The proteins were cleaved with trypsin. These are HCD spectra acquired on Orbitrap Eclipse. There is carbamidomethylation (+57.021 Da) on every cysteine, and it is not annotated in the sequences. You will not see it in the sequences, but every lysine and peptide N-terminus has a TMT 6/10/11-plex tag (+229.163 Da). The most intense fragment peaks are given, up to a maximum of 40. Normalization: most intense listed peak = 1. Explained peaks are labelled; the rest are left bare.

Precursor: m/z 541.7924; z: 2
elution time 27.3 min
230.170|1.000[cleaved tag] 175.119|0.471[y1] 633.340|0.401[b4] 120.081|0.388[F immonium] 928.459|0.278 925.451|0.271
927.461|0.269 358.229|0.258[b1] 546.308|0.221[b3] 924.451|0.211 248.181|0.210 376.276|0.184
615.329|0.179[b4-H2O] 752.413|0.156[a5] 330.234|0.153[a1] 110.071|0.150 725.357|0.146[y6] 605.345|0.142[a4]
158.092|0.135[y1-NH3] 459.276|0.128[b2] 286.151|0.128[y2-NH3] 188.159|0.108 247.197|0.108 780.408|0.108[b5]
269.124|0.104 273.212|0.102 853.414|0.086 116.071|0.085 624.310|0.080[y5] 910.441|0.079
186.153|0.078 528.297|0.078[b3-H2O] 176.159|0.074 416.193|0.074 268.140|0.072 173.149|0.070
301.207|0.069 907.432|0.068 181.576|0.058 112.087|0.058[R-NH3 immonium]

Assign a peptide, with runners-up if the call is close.
QTSSFQR
ID confidence: 99%

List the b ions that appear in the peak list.
b1, b2, b3, b4 and b5.

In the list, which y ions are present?
y1, y5 and y6.

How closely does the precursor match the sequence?
Against the calculated m/z of 541.7932, the error is -1.5 ppm.